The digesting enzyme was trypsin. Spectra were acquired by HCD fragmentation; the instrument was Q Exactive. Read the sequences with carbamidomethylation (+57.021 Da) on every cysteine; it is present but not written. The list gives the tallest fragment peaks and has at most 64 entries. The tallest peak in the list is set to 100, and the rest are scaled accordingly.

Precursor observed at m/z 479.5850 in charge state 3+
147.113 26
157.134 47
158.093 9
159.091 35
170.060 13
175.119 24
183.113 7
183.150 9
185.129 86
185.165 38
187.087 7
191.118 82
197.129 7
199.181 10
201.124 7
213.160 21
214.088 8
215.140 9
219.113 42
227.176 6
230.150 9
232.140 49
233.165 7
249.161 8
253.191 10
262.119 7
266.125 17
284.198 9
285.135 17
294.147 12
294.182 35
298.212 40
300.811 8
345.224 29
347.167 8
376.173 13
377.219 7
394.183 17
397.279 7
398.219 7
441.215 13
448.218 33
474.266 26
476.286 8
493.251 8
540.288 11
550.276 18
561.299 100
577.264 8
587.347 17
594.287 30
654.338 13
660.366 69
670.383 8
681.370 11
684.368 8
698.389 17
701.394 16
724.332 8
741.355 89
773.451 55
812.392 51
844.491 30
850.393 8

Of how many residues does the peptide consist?
12 amino acid residues.

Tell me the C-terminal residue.
R, arginine.

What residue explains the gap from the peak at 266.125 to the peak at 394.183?
The interval measures 128.058 and matches glutamine (Q), residue mass 128.059.

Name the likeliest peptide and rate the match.
  HQQVGWNLEGLR | 99%

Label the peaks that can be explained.
- 158.09: y(1)-NH3
- 159.09: imm W
- 175.12: y(1)
- 266.13: b(2)
- 294.18: y(5)++
- 345.22: y(3)
- 376.17: b(3)-H2O
- 394.18: b(3)
- 474.27: y(4)
- 493.25: b(4)
- 550.28: b(5)
- 587.35: y(5)
- 684.37: y(6)-NH3
- 701.39: y(6)
- 850.39: b(7)
Looks chimeric with: IALVITDGR/2 at m/z 479.29, with b(2) 185.13, y(2) 232.14, b(3) 298.21, y(3) 347.17, b(4) 397.28, y(4) 448.22, y(5) 561.30, y(6) 660.37, y(7) 773.45, y(8) 844.49